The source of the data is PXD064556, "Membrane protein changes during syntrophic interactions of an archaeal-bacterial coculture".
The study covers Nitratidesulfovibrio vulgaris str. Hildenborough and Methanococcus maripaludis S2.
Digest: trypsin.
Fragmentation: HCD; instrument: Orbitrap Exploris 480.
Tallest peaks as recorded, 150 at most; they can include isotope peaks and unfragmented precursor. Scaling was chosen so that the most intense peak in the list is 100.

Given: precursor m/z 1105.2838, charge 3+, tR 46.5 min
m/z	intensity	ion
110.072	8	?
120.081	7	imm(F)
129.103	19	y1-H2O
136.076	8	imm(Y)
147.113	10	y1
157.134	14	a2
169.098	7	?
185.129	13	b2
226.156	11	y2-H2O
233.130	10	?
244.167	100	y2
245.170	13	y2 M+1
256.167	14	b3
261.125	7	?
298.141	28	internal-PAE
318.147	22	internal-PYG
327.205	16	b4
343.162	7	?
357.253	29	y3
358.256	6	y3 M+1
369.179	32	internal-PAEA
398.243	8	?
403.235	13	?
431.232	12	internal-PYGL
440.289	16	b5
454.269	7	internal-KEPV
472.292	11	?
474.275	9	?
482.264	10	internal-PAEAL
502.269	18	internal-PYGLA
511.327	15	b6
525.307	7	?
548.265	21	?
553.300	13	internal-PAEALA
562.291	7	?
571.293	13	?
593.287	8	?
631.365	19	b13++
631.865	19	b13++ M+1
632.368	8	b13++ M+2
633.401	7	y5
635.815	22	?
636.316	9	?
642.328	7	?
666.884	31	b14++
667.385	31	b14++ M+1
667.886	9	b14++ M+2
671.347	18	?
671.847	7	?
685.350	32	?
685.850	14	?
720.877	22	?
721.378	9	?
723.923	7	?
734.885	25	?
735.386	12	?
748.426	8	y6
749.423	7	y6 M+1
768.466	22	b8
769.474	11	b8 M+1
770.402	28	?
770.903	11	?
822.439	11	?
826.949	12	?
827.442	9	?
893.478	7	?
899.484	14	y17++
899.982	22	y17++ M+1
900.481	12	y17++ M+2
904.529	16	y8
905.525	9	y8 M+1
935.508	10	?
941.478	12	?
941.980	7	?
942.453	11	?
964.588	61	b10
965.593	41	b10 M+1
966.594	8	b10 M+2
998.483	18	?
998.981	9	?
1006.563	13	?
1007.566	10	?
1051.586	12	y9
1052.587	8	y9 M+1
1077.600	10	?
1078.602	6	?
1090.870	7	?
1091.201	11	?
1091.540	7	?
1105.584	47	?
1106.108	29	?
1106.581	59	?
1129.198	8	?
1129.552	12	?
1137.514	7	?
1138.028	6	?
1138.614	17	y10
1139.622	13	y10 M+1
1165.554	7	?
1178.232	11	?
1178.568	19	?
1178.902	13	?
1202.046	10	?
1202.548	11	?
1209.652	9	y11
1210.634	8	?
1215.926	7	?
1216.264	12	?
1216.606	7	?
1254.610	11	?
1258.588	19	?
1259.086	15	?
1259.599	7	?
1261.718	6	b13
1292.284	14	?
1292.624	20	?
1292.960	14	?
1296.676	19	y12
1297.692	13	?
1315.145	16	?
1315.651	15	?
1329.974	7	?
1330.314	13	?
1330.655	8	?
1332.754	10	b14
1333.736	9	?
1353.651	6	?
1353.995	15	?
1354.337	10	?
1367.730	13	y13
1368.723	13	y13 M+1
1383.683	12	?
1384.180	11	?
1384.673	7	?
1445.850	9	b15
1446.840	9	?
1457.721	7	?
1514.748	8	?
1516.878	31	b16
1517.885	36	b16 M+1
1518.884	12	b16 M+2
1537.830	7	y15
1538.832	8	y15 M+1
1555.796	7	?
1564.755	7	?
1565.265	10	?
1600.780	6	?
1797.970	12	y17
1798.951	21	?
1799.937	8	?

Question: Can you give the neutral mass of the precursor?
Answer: Neutral mass: 3312.830 Da; formula: (m/z − 1.00728) × 3.

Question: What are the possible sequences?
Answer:
* ALAALAKEPVPAEALAPYGLASASFGVDYIIPK 99%